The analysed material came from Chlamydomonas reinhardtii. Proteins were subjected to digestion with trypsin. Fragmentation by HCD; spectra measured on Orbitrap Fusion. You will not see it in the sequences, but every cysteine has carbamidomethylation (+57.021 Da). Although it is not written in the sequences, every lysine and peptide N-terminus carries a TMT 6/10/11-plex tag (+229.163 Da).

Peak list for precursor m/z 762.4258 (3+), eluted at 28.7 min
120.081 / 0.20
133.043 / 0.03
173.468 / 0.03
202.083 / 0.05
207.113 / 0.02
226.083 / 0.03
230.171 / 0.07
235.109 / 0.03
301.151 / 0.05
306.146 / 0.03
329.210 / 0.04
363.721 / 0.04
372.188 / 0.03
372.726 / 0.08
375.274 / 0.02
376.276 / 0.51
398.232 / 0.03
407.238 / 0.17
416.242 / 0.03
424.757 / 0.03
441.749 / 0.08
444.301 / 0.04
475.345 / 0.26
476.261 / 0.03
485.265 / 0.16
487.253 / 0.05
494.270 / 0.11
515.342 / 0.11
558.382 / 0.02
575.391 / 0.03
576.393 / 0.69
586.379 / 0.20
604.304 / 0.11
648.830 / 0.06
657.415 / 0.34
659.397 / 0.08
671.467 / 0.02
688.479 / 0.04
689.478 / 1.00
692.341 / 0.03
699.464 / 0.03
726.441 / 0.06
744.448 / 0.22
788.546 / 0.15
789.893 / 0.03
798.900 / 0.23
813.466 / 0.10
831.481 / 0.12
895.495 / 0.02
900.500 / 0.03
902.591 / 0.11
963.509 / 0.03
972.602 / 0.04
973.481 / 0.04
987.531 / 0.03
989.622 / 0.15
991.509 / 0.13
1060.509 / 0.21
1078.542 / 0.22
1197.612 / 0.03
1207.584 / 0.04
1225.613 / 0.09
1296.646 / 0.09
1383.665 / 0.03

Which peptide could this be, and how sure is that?
1. TLAAASSCSFASNVITVK 99%

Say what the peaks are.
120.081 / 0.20 [imm F]
133.043 / 0.03 [imm C(cam)]
173.468 / 0.03 [unknown]
202.083 / 0.05 [int SN]
207.113 / 0.02 [int SF-28]
226.083 / 0.03 [unknown]
230.171 / 0.07 [intact tag]
235.109 / 0.03 [int SF]
301.151 / 0.05 [int SNV]
306.146 / 0.03 [int SFA]
329.210 / 0.04 [unknown]
363.721 / 0.04 [unknown]
372.188 / 0.03 [int ASNV]
372.726 / 0.08 [unknown]
375.274 / 0.02 [unknown]
376.276 / 0.51 [y1]
398.232 / 0.03 [unknown]
407.238 / 0.17 [unknown]
416.242 / 0.03 [unknown]
424.757 / 0.03 [unknown]
441.749 / 0.08 [unknown]
444.301 / 0.04 [b2]
475.345 / 0.26 [y2]
476.261 / 0.03 [unknown]
485.265 / 0.16 [unknown]
487.253 / 0.05 [unknown]
494.270 / 0.11 [unknown]
515.342 / 0.11 [b3]
558.382 / 0.02 [y3-18]
575.391 / 0.03 [unknown]
576.393 / 0.69 [y3]
586.379 / 0.20 [b4]
604.304 / 0.11 [unknown]
648.830 / 0.06 [unknown]
657.415 / 0.34 [b5]
659.397 / 0.08 [unknown]
671.467 / 0.02 [y4-18]
688.479 / 0.04 [unknown]
689.478 / 1.00 [y4]
692.341 / 0.03 [unknown]
699.464 / 0.03 [unknown]
726.441 / 0.06 [b6-18]
744.448 / 0.22 [b6]
788.546 / 0.15 [y5]
789.893 / 0.03 [unknown]
798.900 / 0.23 [unknown]
813.466 / 0.10 [b7-18]
831.481 / 0.12 [b7]
895.495 / 0.02 [unknown]
900.500 / 0.03 [unknown]
902.591 / 0.11 [y6]
963.509 / 0.03 [a8]
972.602 / 0.04 [y7-17]
973.481 / 0.04 [unknown]
987.531 / 0.03 [unknown]
989.622 / 0.15 [y7]
991.509 / 0.13 [b8]
1060.509 / 0.21 [unknown]
1078.542 / 0.22 [b9]
1197.612 / 0.03 [a10]
1207.584 / 0.04 [unknown]
1225.613 / 0.09 [b10]
1296.646 / 0.09 [b11]
1383.665 / 0.03 [unknown]

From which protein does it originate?
Uncharacterized protein (CHLRE_18g750047v5, A0A2K3CNK7), residues 3165 to 3182; the same sequence is also encoded elsewhere (other genes: 1).

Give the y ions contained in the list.
y1, y2, y3, y4, y5, y6 and y7.

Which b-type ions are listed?
b2, b3, b4, b5, b6, b7, b8, b9, b10 and b11.

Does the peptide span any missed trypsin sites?
Zero missed sites.